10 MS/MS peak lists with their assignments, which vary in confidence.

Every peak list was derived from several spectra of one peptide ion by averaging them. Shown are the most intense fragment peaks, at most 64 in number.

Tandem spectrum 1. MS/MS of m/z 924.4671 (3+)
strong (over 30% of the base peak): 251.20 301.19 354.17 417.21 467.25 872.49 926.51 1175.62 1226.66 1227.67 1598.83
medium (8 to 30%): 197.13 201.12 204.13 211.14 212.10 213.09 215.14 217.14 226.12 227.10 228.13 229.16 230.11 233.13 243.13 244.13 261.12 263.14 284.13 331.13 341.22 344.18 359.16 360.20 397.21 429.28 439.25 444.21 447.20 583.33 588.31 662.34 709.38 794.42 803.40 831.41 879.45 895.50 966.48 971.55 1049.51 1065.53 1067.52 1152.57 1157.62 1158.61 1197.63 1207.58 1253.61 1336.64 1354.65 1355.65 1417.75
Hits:
#1 E(-18.01)GKPVFYYTWTPYWVSNELKPGK: secure
Labelled peaks: [(204.13, "y2"), (301.19, "y3"), (429.28, "y4"), (215.14, "y4^2"), (872.49, "y8"), (971.55, "y9"), (1157.62, "y10"), (1417.75, "y12"), (709.38, "y12^2"), (803.40, "b7"), (966.48, "b8"), (1067.52, "b9"), (1253.61, "b10"), (1354.65, "b11"), (1049.51, "b9-18"), (1336.64, "b11-18"), (331.13, "int SNE"), (444.21, "int SNEL"), (447.20, "int PYW"), (1158.61, "y10+i"), (1355.65, "b11+i")]

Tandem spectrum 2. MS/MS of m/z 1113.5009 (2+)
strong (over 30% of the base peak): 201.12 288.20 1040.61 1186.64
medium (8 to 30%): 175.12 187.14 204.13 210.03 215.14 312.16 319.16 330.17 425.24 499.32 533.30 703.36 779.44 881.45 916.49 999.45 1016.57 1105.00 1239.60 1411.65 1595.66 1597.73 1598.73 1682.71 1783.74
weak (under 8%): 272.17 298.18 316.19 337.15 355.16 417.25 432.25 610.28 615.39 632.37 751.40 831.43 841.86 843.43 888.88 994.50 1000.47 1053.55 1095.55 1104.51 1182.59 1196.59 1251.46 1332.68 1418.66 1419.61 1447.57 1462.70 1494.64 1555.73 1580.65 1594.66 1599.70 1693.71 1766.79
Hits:
#1 EDGVN(+0.98)IWGDGSTYKGNDIER: secure
Labelled peaks: [(175.12, "y1"), (417.25, "y3"), (831.43, "y7"), (994.50, "y8"), (1095.55, "y9"), (1182.59, "y10"), (1239.60, "y11"), (1411.65, "y13"), (1597.73, "y14"), (1104.51, "precursor-18^2"), (1105.00, "precursor-17^2"), (1598.73, "y14+i")]

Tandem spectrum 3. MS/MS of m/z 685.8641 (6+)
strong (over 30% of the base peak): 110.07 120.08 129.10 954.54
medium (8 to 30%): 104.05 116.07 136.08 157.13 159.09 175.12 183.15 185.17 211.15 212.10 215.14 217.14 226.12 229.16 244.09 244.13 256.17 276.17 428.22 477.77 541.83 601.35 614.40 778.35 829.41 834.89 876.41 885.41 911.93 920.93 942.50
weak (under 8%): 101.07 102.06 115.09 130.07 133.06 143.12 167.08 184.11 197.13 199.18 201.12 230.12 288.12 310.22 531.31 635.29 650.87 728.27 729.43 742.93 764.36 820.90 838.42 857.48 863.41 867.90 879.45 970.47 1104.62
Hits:
#1 EGLAHLMLATLDHGDTVLVPN(+0.98)PSYPIHIYGAVIAGAQVR: uncertain
Labelled peaks: [(175.12, "y1"), (601.35, "y6"), (1104.62, "y11"), (838.42, "b16^2"), (829.41, "b16-18^2"), (102.06, "a1"), (101.07, "immonium Q"), (104.05, "immonium M"), (110.07, "immonium H"), (136.08, "immonium Y")]

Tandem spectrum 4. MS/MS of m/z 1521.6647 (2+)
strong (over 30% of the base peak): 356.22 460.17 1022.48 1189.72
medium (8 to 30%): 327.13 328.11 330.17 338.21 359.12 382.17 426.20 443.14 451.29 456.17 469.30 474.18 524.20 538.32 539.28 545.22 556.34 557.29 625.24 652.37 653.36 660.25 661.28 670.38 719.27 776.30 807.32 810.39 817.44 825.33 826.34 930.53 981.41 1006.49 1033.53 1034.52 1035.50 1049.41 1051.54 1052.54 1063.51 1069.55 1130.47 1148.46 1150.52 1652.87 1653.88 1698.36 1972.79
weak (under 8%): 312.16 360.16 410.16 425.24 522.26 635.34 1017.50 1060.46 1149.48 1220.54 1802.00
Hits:
#1 ELLLSNPN(+0.98)STPDFSVDDSEGVAETNEDF: probable
Labelled peaks: [(410.16, "y3"), (524.20, "y4"), (625.24, "y5"), (825.33, "y7"), (981.41, "y9"), (1972.79, "y18"), (356.22, "b3"), (469.30, "b4"), (556.34, "b5"), (670.38, "b6"), (807.32, "y7-18"), (338.21, "b3-18"), (451.29, "b4-18"), (538.32, "b5-18"), (652.37, "b6-18"), (653.36, "b6-17"), (1052.54, "b10-18"), (327.13, "int NPN(+0.98)"), (359.12, "int NED"), (360.16, "int PDF"), (460.17, "int TNED"), (474.18, "int ETNE"), (661.28, "int PDFSVD"), (826.34, "y7+i")]

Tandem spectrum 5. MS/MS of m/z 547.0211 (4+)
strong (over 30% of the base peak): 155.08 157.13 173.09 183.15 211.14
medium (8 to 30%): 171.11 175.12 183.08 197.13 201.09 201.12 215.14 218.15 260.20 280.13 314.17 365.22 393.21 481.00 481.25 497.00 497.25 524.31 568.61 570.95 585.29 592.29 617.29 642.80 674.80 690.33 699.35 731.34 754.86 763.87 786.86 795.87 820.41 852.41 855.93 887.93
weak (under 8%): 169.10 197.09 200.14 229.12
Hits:
#1 EAPLAIELDHDKVM(+15.99)NM(+15.99)QAK: probable
Labelled peaks: [(218.15, "y2"), (617.29, "y10^2"), (674.80, "y11^2"), (731.34, "y12^2"), (795.87, "y13^2"), (852.41, "y14^2"), (568.61, "y14^3"), (887.93, "y15^2"), (592.29, "y15^3"), (497.00, "y17^4"), (201.09, "b2"), (200.14, "y2-18"), (201.12, "y2-17"), (690.33, "y6-64"), (585.29, "y10-64^2"), (642.80, "y11-64^2"), (699.35, "y12-64^2"), (763.87, "y13-64^2"), (786.86, "y13-18^2"), (820.41, "y14-64^2"), (855.93, "y15-64^2"), (183.08, "b2-18"), (280.13, "b3-18"), (393.21, "b4-18"), (173.09, "a2"), (314.17, "int AIE"), (524.31, "int PLAIE"), (497.25, "y17^4+i")]

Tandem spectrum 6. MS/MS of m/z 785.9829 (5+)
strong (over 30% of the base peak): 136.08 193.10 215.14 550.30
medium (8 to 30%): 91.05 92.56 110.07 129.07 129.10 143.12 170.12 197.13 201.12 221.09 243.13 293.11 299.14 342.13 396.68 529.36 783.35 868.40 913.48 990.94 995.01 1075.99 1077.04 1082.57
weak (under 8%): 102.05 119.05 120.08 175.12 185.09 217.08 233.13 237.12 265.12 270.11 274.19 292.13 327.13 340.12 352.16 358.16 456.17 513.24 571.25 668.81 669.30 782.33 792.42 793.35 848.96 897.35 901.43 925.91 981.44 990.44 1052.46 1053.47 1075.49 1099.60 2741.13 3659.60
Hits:
#1 EIPDEVHVDPYLCTYYYEINNQKPPFNDVRVR: probable
Labelled peaks: [(175.12, "y1"), (274.19, "y2"), (529.36, "y4"), (1099.60, "y9"), (550.30, "y9^2"), (792.42, "y13^2"), (848.96, "y14^2"), (913.48, "y15^2"), (995.01, "y16^2"), (243.13, "b2"), (1082.57, "y9-17"), (901.43, "b8-18"), (102.05, "a1"), (215.14, "a2"), (237.12, "int TY-28"), (265.12, "int TY"), (293.11, "int YE"), (299.14, "int YY-28"), (327.13, "int YY"), (342.13, "int PDE"), (352.16, "int HVD"), (456.17, "int YYE"), (571.25, "int PPFND"), (110.07, "immonium H"), (120.08, "immonium F"), (136.08, "immonium Y")]

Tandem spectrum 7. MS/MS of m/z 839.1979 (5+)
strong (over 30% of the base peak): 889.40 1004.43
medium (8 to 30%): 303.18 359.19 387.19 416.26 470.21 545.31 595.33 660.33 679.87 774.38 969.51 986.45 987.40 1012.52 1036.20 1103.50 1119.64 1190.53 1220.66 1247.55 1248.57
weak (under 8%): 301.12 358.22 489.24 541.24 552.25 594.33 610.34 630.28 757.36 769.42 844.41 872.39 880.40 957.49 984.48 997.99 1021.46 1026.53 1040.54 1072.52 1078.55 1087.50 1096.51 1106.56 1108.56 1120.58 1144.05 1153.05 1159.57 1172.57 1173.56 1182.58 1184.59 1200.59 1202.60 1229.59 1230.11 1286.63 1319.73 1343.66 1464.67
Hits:
#1 DSAINEGFNTAKPWADAVISNRPFAGNTGSVDDNDEIQR: probable
Labelled peaks: [(303.18, "y2"), (416.26, "y3"), (545.31, "y4"), (660.33, "y5"), (774.38, "y6"), (889.40, "y7"), (1004.43, "y8"), (1103.50, "y9"), (552.25, "y9^2"), (1190.53, "y10"), (1247.55, "y11"), (1096.51, "y20^2"), (1153.05, "y21^2"), (387.19, "b4"), (630.28, "b6"), (987.40, "y8-17"), (1087.50, "y20-18^2"), (1144.05, "y21-18^2"), (359.19, "a4"), (301.12, "int NEG"), (470.21, "int PWAD"), (541.24, "int PWADA"), (1248.57, "y11+i")]

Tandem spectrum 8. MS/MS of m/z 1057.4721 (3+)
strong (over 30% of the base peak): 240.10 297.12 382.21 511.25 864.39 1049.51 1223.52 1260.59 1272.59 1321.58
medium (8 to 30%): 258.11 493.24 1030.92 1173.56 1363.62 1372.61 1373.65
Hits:
#1 EQGLTPVLC(+57.02)IGET(+79.97)EAENEAGKTEEVC(+57.02)AR: uncertain
Labelled peaks: [(864.39, "y7"), (1049.51, "y9"), (1363.62, "y12"), (1223.52, "y21^2"), (1321.58, "y23^2"), (258.11, "b2"), (1272.59, "y23-98^2"), (240.10, "b2-18"), (297.12, "b3-18"), (511.25, "b5-18")]

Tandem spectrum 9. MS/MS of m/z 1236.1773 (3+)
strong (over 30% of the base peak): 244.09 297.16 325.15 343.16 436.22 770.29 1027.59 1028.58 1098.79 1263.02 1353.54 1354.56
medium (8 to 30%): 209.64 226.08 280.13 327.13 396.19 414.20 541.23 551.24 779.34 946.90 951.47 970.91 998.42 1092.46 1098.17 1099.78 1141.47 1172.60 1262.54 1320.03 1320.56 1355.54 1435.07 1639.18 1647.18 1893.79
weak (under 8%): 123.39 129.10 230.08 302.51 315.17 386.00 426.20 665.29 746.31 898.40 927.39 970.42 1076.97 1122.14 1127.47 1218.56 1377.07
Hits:
#1 ENVAPNNVDN(+0.98)N(+0.98)GVN(+0.98)TGSDGTMLHPDGSSMNNDGMTK: outside chance
#2 ENVAPN(+0.98)NVDNN(+0.98)GVN(+0.98)TGSDGTMLHPDGSSMNNDGMTK: outside chance
#3 ENVAPNN(+0.98)VDNN(+0.98)GVN(+0.98)TGSDGTMLHPDGSSMNNDGMTK: outside chance
Same sequence; the site is what is uncertain.
Labelled peaks, taking the likeliest candidate: [(436.22, "y4"), (551.24, "y5"), (665.29, "y6"), (779.34, "y7"), (1141.47, "y11"), (1353.54, "y13"), (946.90, "y18^2"), (1262.54, "y25^2"), (1320.03, "y26^2"), (1435.07, "y28^2"), (1647.18, "y32^2"), (1122.14, "y33^3"), (244.09, "b2"), (343.16, "b3"), (414.20, "b4"), (1355.54, "b27^2"), (129.10, "y1-18"), (226.08, "b2-18"), (325.15, "b3-18"), (396.19, "b4-18"), (315.17, "a3"), (230.08, "int ND"), (1263.02, "y25^2+i"), (1354.56, "y13+i")]

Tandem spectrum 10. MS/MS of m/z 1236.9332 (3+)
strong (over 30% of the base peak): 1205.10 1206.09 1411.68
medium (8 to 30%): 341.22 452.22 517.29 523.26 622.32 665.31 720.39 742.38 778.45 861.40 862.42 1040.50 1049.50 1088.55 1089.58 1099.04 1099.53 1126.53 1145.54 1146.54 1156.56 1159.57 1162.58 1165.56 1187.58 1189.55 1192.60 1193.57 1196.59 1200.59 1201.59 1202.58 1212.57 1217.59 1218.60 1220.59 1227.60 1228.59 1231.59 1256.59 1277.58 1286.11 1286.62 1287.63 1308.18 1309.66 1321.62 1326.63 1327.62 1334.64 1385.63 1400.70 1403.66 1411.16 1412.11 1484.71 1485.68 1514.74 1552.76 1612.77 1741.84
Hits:
#1 E(-18.01)HNAEVTGFIRFEVGEGIEKVETDFAAEVAAM(+15.99)SK: probable
Labelled peaks: [(452.22, "y4"), (523.26, "y5"), (622.32, "y6"), (1040.50, "y10"), (1256.59, "y12"), (1385.63, "y13"), (1484.71, "y14"), (1612.77, "y15"), (1741.84, "y16"), (1049.50, "y20^2"), (1099.04, "y21^2"), (1162.58, "b21^2"), (1321.62, "y13-64"), (862.42, "y16-18^2"), (1228.59, "y23-17^2"), (1218.60, "b11-18"), (1326.63, "b24-17^2"), (1099.53, "y21^2+i")]

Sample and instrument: Species sampled: Escherichia coli. Note that fragmentation was by HCD.